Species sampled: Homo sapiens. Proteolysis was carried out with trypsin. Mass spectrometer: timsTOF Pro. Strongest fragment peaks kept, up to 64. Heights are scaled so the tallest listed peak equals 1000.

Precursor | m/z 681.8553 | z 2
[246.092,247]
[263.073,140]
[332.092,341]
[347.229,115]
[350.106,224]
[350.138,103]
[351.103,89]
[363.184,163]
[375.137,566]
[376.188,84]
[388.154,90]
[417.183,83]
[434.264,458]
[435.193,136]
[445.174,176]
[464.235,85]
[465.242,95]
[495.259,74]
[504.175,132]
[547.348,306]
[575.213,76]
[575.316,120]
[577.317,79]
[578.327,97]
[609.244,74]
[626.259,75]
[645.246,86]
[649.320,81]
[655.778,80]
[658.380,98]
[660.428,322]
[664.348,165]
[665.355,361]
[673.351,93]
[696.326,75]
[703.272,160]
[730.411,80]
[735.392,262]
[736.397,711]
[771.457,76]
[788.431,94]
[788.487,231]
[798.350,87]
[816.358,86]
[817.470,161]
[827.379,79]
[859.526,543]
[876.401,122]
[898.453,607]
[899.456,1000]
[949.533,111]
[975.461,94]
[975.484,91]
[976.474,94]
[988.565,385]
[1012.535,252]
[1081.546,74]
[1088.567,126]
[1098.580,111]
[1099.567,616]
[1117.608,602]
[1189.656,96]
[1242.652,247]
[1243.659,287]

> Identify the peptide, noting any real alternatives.
C[Propionamide]AEEAQLISSLK (confidence 99%)

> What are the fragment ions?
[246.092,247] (b2)
[263.073,140] (none)
[332.092,341] (none)
[347.229,115] (y3)
[350.106,224] (none)
[350.138,103] (none)
[351.103,89] (none)
[363.184,163] (none)
[375.137,566] (b3)
[376.188,84] (none)
[388.154,90] (none)
[417.183,83] (none)
[434.264,458] (y4)
[435.193,136] (none)
[445.174,176] (none)
[464.235,85] (none)
[465.242,95] (none)
[495.259,74] (none)
[504.175,132] (b4)
[547.348,306] (y5)
[575.213,76] (b5)
[575.316,120] (none)
[577.317,79] (none)
[578.327,97] (none)
[609.244,74] (none)
[626.259,75] (none)
[645.246,86] (none)
[649.320,81] (none)
[655.778,80] (none)
[658.380,98] (none)
[660.428,322] (y6)
[664.348,165] (none)
[665.355,361] (none)
[673.351,93] (none)
[696.326,75] (none)
[703.272,160] (b6)
[730.411,80] (none)
[735.392,262] (none)
[736.397,711] (none)
[771.457,76] (y7-NH3)
[788.431,94] (none)
[788.487,231] (y7)
[798.350,87] (b7-H2O)
[816.358,86] (b7)
[817.470,161] (none)
[827.379,79] (none)
[859.526,543] (y8)
[876.401,122] (none)
[898.453,607] (none)
[899.456,1000] (none)
[949.533,111] (none)
[975.461,94] (none)
[975.484,91] (none)
[976.474,94] (none)
[988.565,385] (y9)
[1012.535,252] (none)
[1081.546,74] (none)
[1088.567,126] (none)
[1098.580,111] (none)
[1099.567,616] (none)
[1117.608,602] (y10)
[1189.656,96] (none)
[1242.652,247] (none)
[1243.659,287] (none)
Probably co-isolated: DM[Oxidation]SLYASLTSEK [z=2] - y4 464.235, y5 577.317, y6 664.348, y7 735.392, y8 898.453